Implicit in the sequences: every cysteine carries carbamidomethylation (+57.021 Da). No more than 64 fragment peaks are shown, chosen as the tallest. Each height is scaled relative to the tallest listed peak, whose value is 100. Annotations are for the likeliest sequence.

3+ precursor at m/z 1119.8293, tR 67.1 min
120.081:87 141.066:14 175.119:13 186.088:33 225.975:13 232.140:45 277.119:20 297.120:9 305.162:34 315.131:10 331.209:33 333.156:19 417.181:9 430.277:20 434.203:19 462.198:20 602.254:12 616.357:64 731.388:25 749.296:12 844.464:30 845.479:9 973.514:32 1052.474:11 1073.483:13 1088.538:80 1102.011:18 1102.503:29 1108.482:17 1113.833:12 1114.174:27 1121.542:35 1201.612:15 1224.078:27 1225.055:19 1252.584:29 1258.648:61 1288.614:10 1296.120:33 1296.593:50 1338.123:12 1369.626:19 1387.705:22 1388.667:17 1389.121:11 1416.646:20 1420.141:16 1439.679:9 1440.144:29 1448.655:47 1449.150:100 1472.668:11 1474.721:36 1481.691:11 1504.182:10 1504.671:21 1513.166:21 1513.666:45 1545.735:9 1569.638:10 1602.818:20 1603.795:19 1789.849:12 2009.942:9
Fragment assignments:
m/z 175.119: y1 +R
m/z 232.140: y2 +G
m/z 331.209: y3 +V
m/z 430.277: y4 +V
m/z 616.357: y5 +W
m/z 731.388: y6 +D
m/z 844.464: y7 +L
m/z 973.514: y8 +E
m/z 1088.538: y9 +D
m/z 1201.612: y10 +I
m/z 1258.648: y11 +G
m/z 1387.705: y12 +E
m/z 1474.721: y13 +S
m/z 1545.735: y14 +A
m/z 1073.483: y20++
m/z 1102.011: y21++ +G
m/z 1224.078: y23++ +PF
m/z 1252.584: y24++ +G
m/z 1369.626: y26++ +M[+15.9949]S
m/z 1420.141: y27++ +T
m/z 1448.655: y28++ +G
m/z 1513.166: y29++ +E
m/z 186.088: b3 +GGA
m/z 333.156: b4 +F
m/z 462.198: b5 +E
m/z 1569.638: b16
m/z 1416.646: y28-CH4SO++
m/z 1440.144: y28-NH3++
m/z 1504.182: y29-H2O++
m/z 1504.671: y29-NH3++
m/z 602.254: b7-H2O
m/z 749.296: b8-H2O
m/z 305.162: a4
m/z 434.203: a5
m/z 1113.833: p-H2O+++
m/z 1114.174: p-NH3+++
m/z 277.119: int FE
m/z 315.131: int GEGA
m/z 120.081: immonium F
m/z 1102.503: y21++ 13C
m/z 1449.150: y28++ 13C
m/z 1513.666: y29++ 13C
Best candidate: GGAFEGTM[+15.9949]SGPFGHGYGEGASEGIDELDWVVGR
ID confidence: 99%
Chemical formula: C146H209N39O51S; Calculated mass: 3356.4680 Da; Explained intensity: 77%; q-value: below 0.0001; Precursor neutral mass: 3356.466 Da; Stretches of unproven order: G1-A3, M8-S9, P11-F12, H14-Y16, G17-G19

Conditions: The analysed material came from Scophthalmus maximus. Digestion of the proteins employed trypsin. These are HCD spectra acquired on Q Exactive HF.